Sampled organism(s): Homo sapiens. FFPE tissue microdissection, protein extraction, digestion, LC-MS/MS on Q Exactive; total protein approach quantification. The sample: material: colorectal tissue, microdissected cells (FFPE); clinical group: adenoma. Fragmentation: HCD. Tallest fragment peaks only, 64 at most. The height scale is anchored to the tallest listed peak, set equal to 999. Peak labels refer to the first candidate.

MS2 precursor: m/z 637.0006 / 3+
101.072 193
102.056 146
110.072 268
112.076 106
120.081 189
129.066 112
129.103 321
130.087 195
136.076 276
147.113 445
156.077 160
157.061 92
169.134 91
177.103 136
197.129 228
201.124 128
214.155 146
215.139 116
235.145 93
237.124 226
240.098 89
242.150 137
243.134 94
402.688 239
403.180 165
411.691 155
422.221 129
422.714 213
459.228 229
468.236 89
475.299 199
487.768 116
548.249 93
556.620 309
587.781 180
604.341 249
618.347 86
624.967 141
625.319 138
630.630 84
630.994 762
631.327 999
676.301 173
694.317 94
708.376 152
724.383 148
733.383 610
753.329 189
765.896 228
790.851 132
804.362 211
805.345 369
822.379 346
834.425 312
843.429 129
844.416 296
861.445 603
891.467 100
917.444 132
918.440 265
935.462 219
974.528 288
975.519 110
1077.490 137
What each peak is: 631.327 is p-NH3^3 | 630.994 is p-H2O^3 | 733.383 is y6 | 861.445 is y7 | 147.113 is y1 | 805.345 is b7-NH3 | 822.379 is b7 | 129.103 is y1-H2O | 834.425 is y14^2 | 556.620 is y14^3 | 844.416 is y7-NH3 | 974.528 is y8 | 110.072 is imm. H | 918.440 is b8-NH3 | 604.341 is y5 | 402.688 is b7-H2O^2 | 459.228 is b8-H2O^2 | 765.896 is y13^2 | 935.462 is b8 | 422.714 is y7-NH3^2 | 804.362 is b7-H2O | 475.299 is y4 | 130.087 is y1-NH3 | 101.072 is a1 | 676.301 is b6-NH3 | 403.180 is b7-NH3^2 | 411.691 is b7^2 | 708.376 is y12^2 | 214.155 is a2 | 102.056 is imm. E | 242.150 is b2 | 917.444 is b8-H2O | 843.429 is y7-H2O | 422.221 is y7-H2O^2 | 201.124 is y2-NH3 | 215.139 is EL-CO internal | 487.768 is y8^2 | 243.134 is EL internal | 548.249 is b5-NH3 | 468.236 is b8^2
Possible identities:
  QLHDAQELLQEETRAK, 99%
Molecular formula: C80H133N25O29; Theoretical neutral mass: 1907.9701 Da; Precursor mass error: +5.2 ppm; Intensity explained: 76%; Bonds covered: 10 of 15; Source protein: Myosin-14 (MYH14, Q7Z406); Residues: 1333-1348; Organism: Homo sapiens; Observed mass: 1907.980 Da; Order not fixed by the main ion series: Q1-L2, A5-E7, T13-A15